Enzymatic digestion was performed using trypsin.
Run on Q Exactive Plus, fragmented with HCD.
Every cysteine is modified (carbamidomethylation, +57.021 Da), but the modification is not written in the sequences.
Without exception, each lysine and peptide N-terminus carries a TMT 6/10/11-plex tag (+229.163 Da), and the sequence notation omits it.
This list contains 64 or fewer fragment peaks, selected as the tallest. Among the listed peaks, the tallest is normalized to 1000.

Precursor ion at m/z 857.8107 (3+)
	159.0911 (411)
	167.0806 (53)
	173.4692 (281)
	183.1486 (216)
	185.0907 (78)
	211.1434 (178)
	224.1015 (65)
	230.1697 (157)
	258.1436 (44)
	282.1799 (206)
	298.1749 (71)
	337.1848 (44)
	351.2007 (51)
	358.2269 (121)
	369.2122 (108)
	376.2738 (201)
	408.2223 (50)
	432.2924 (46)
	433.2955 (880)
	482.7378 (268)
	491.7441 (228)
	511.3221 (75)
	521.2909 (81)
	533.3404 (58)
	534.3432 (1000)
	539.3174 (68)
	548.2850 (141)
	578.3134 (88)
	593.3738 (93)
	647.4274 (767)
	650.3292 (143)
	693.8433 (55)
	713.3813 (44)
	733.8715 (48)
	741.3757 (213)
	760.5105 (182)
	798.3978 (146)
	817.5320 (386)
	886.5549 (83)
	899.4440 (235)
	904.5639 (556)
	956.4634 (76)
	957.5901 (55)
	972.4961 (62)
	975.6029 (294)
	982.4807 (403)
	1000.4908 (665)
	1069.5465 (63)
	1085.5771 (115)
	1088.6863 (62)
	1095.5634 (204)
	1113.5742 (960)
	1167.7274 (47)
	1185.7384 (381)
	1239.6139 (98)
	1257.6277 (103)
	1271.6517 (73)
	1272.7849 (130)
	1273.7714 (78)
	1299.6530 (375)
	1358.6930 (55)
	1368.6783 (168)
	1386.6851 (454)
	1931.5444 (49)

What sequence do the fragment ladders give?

The precursor is at m/z 857.8107, its charge is 3+, and its neutral mass is 2570.410 Da.

The y ladder begins at 19.018 (water plus a proton) and is read from the C-terminus:
y1 376.2738: +357.2560 = K(+229.16)
y2 433.2955: +57.0217 = G
y3 534.3432: +101.0477 = T
y4 647.4274: +113.0842 = L/I
y5 760.5105: +113.0831 = L/I
y6 817.5320: +57.0215 = G
y7 904.5639: +87.0319 = S
y8 975.6029: +71.0390 = A
y9 1088.6863: +113.0834 = L/I
y10 1185.7384: +97.0521 = P
MH+ minus the last y ion: 1385.68 = residues not identified by this step

The b series is read from the N-terminus and starts from a proton (1.007):
b1 358.2269: +357.2196 = Q with the terminal +229.16
b2 521.2909: +163.0640 = Y
b3 578.3134: +57.0225 = G
b4 741.3757: +163.0623 = Y
b5 798.3978: +57.0221 = G
b6 899.4440: +101.0462 = T
b7 1000.4908: +101.0468 = T
b8 1113.5742: +113.0834 = L/I
b9 1299.6530: +186.0788 = W
b10 1386.6851: +87.0321 = S

Sequence matched: QYGYGTTIWSPLASGLLTGK (theoretical mass 2570.415 Da). These steps cannot tell L from I.

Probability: 99%
Explained peaks:
ion	m/z
immonium W	159.0911
int. SP-H2O	167.0806
int. PL-CO	183.1486
int. SP	185.0907
int. PL	211.1434
cleaved tag	230.1697
int. SGL	258.1436
int. PLA	282.1799
int. SPL	298.1749
b1	358.2269
int. SPLA	369.2122
y1	376.2738
y2	433.2955
b2	521.2909
y3	534.3432
int. PLASGL	539.3174
b3	578.3134
y10 2+	593.3738
y4	647.4274
a4	713.3813
b4	741.3757
y5	760.5105
b5	798.3978
y6	817.5320
y7-H2O	886.5549
b6	899.4440
y7	904.5639
y8-H2O	957.5901
a7	972.4961
y8	975.6029
b7-H2O	982.4807
b7	1000.4908
a8	1085.5771
y9	1088.6863
b8-H2O	1095.5634
b8	1113.5742
y10-H2O	1167.7274
y10	1185.7384
a9	1271.6517
b9	1299.6530
a10	1358.6930
b10-H2O	1368.6783
b10	1386.6851